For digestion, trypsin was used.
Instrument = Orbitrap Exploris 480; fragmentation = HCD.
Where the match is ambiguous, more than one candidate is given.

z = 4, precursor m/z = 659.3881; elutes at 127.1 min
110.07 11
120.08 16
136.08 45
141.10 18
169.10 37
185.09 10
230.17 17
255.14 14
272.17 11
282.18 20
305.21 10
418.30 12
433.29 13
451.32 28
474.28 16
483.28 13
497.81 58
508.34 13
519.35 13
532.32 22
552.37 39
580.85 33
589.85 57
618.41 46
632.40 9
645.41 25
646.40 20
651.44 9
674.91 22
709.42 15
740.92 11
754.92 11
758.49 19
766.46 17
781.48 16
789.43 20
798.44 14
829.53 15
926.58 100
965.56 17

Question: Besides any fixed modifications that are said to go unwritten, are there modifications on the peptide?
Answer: Yes. What should be reported: a TMTpro tag on the N-terminus, a TMTpro tag on K1 and carbamidomethylation on C8.

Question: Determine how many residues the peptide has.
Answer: 18 amino acid residues.

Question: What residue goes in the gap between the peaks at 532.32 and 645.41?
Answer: The gap is 113.09, which matches leucine or isoleucine (L/I), residue mass 113.08.

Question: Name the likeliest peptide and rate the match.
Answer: [TMTpro]-K[TMTpro]QEPSLGC[Carbamidomethyl]SIPAILFLPR (prob. 99%)

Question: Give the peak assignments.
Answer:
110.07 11 ?
120.08 16 imm F
136.08 45 ?
141.10 18 internal PA-CO
169.10 37 internal PA
185.09 10 internal PS
230.17 17 ?
255.14 14 y2-NH3
272.17 11 y2
282.18 20 internal IPA
305.21 10 tag ion
418.30 12 ?
433.29 13 b2++
451.32 28 ?
474.28 16 ?
483.28 13 ?
497.81 58 b3++
508.34 13 ?
519.35 13 ?
532.32 22 y4
552.37 39 ?
580.85 33 b5-H2O++
589.85 57 b5++
618.41 46 ?
632.40 9 ?
645.41 25 y5
646.40 20 b6++
651.44 9 ?
674.91 22 b7++
709.42 15 ?
740.92 11 ?
754.92 11 b8++
758.49 19 y6
766.46 17 ?
781.48 16 ?
789.43 20 b9-H2O++
798.44 14 b9++
829.53 15 y7
926.58 100 y8
965.56 17 ?
Probably mixed in: [TMTpro]-LTVYTTLIDVTK[TMTpro] (3+, m/z 659.07): 451.32 y1; 519.35 b2; 552.37 y2; 618.41 b3; 651.44 y3; 766.46 y4; 781.48 b4